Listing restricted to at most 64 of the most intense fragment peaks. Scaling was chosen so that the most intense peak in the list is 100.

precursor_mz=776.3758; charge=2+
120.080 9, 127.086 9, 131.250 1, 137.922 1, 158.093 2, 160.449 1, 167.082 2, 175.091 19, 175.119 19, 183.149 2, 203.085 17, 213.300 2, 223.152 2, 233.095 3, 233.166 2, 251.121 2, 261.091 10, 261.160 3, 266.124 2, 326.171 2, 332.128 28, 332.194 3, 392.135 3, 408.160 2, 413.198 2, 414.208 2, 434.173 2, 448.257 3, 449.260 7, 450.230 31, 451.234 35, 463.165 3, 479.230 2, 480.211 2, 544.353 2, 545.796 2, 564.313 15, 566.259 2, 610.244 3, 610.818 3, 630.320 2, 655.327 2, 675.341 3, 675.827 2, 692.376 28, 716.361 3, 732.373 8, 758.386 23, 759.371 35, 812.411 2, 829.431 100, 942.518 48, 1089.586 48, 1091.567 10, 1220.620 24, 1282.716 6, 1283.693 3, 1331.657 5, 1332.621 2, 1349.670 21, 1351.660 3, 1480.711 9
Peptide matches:
1) AMEMFIHQFLER 99%
Monoisotopic mass: 1550.7374 Da
Error: -0.2 ppm
Explained intensity: 66%
Backbone bonds with an ion: 9 of 11
Protein match: Leucine carboxyl methyltransferase 1 (LOC113500944, A0A7E5WAM0)
Residues the ladder does not order: F9-E11
Assignments:
m/z 175.12: y1
m/z 564.31: y4
m/z 692.38: y5
m/z 829.43: y6
m/z 942.52: y7
m/z 1089.59: y8
m/z 1220.62: y9
m/z 610.82: y9²⁺
m/z 1349.67: y10
m/z 675.34: y10²⁺
m/z 1480.71: y11
m/z 203.09: b2
m/z 332.13: b3
m/z 463.17: b4
m/z 610.24: b5
m/z 158.09: y1-NH3
m/z 812.41: y6-NH3
m/z 1331.66: y10-H2O
m/z 175.09: a2
m/z 233.10: internal-ME-CO
m/z 233.17: internal-FI-CO
m/z 261.09: internal-ME
m/z 261.16: internal-FI
m/z 266.12: internal-HQ
m/z 392.14: internal-MEM
m/z 408.16: internal-EMF
m/z 120.08: imm(F)

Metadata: The study covers Spodoptera frugiperda and Trichoplusia ni. Proteins were digested with trypsin. These are deconvoluted peaks, so an ion of higher charge, the precursor included, can appear at its 1+ m/z.